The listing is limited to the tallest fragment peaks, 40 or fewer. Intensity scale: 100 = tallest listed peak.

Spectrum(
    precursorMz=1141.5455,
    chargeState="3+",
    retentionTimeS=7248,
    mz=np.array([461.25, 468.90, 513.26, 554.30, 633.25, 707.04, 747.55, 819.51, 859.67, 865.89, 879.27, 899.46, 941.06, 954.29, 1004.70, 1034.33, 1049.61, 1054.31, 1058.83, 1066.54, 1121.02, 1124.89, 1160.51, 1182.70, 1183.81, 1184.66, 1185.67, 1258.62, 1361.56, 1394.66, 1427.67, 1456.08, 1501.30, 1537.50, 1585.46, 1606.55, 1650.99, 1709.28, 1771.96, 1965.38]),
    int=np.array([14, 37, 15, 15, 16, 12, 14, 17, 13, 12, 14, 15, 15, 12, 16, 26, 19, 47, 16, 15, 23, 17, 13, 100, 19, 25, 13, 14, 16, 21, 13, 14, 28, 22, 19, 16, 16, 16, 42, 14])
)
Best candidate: HDFIANGGELKPQEN[Deamidated]PNAQAIQDDLKDIDSE (40%) or HDFIANGGELKPQENPN[Deamidated]AQAIQDDLKDIDSE (15%) or HDFIANGGELKPQENPNAQAIQDDLKDIDSE as its M+1 isotope (10%) or HDFIANGGELKPQENPNAQ[Deamidated]AIQDDLKDIDSE (5%)
Measured neutral mass: 3421.615 Da
Assigned peaks, taking the likeliest candidate:
b4: 513.26
y7: 819.51
y9: 1049.61
b10: 1054.31
y20²⁺: 1121.02
y10-NH3: 1160.51
b11: 1182.70
b11 M+1: 1183.81
y12: 1361.56
y27²⁺: 1456.08
b28²⁺: 1537.50
y16: 1771.96

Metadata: The sample originates from Escherichia coli. Sample details: material: cells. Digestion was done with trypsin. Instrument: LTQ Orbitrap Elite, CID. The fragment scans are low resolution (about ±0.5 m/z).